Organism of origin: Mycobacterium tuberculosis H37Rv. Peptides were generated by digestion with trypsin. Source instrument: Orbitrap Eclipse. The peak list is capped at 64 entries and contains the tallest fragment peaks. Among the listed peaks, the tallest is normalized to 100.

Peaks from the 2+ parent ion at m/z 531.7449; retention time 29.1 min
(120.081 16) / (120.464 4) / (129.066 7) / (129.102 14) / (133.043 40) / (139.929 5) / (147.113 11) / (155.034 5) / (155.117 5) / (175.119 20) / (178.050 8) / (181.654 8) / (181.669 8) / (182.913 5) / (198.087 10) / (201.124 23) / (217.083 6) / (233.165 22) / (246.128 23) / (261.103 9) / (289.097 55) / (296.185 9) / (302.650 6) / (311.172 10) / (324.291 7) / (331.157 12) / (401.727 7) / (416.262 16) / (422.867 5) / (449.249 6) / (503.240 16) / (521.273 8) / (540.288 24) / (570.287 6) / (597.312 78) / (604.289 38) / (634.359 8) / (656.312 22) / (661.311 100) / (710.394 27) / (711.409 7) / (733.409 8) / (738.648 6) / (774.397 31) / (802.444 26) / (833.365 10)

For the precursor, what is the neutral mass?
1061.475 Da = 2 × (m/z − 1.00728).

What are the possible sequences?
GAC[+57.0215]IGPM[+15.9949]GQR
Confidence: near certain

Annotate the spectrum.
129.066 [b2]; 133.043 [C(cam) immonium]; 175.119 [y1]; 261.103 [a3]; 289.097 [b3]; 302.650 [y5^2+]; 331.157 [y6^2+]; 503.240 [y9^2+]; 540.288 [y5-64]; 597.312 [y6-64]; 604.289 [y5]; 661.311 [y6]; 710.394 [y7-64]; 774.397 [y7]

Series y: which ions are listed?
y1, y5, y6, y7 and y9.

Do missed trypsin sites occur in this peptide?
No, none.

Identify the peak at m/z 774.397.
It is y7 at m/z 774.397: the last 7 residues (IGPMGQR), charge 1+.